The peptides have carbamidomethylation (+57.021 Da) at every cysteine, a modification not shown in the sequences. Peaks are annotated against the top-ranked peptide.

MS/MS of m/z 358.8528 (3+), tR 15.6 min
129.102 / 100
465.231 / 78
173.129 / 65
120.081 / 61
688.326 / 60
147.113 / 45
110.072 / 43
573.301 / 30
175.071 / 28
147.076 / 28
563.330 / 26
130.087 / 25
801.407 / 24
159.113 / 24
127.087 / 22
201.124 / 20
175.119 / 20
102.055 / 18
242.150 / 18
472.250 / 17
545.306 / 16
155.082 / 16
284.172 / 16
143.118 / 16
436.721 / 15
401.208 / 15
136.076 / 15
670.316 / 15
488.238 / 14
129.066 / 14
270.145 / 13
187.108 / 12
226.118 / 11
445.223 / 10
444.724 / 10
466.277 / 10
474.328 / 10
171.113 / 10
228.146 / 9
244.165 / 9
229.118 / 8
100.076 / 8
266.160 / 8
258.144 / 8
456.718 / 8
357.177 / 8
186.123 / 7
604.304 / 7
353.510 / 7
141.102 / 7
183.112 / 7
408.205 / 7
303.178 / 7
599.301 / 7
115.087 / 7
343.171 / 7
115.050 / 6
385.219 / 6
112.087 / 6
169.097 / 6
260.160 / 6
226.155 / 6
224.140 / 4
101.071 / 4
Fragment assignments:
- 147.11: y1 +K
- 284.17: y2 +H
- 385.22: y3 +T
- 472.25: y4 +S
- 573.30: y5 +T
- 688.33: y6 +D
- 801.41: y7 +L
- 401.21: y7++
- 444.72: y8++ +S
- 488.24: y9++ +S
- 187.11: b2 +VS
- 129.10: y1-H2O
- 130.09: y1-NH3
- 266.16: y2-H2O
- 670.32: y6-H2O
- 169.10: b2-H2O
- 159.11: a2
- 110.07: immonium H
- 445.22: y8++ isotope
Best hit: VSSLDTSTHK (prob. 0.99)
Modifications: none
Calculated monoisotopic mass: 1073.5353 Da
Bonds covered: 9 of 9
Protein: ATP-dependent RNA helicase DDX50 (DDX50, Q9BQ39)
Protein's organism: Homo sapiens
Order not shown by the fragments: none

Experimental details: Species of origin: Homo sapiens. Conditions of this sample: strain: HEK293T; medium: DMEM with 10% fetal calf serum and 2 mM glutamine; method: Q Exactive, HCD, label-free. Digest: trypsin. Fragmentation by HCD.